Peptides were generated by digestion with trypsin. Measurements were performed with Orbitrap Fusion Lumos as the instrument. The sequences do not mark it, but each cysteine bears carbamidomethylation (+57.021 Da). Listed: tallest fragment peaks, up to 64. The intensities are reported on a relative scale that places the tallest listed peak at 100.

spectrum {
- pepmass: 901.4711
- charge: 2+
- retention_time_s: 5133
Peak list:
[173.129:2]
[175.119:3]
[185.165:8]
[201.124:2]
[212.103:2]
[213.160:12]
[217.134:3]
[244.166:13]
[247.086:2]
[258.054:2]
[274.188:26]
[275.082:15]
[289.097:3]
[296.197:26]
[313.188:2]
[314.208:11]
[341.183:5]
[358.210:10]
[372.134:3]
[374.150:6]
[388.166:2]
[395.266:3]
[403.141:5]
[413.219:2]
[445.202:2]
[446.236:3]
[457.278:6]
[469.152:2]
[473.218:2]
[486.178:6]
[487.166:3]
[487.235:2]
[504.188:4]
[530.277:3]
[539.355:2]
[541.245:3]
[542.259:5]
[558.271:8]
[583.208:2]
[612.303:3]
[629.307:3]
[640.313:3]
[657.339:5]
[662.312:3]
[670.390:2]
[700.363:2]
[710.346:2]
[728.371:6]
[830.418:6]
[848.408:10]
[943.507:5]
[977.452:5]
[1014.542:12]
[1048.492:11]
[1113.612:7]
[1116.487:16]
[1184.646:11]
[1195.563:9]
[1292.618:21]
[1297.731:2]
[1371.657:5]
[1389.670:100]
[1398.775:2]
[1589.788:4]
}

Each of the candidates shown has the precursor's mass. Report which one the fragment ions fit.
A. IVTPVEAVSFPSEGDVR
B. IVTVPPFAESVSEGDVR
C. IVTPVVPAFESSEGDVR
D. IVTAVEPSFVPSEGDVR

B fits best. Matches (b and y ions) = 8 for A, 13 for B, 8 for C and 7 for D.

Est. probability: 0.99
Peaks accounted for: 175.119 y1, 274.188 y2, 446.236 y4, 662.312 y6, 848.408 y8, 977.452 y9, 1048.492 y10, 1195.563 y11, 1292.618 y12, 1389.670 y13, 1589.788 y15, 213.160 b2, 314.208 b3, 1371.657 y13-H2O, 296.197 b3-H2O, 395.266 b4-H2O, 185.165 a2, 173.129 VT-CO internal, 201.124 VT internal, 413.219 PPFA internal, 542.259 PPFAE internal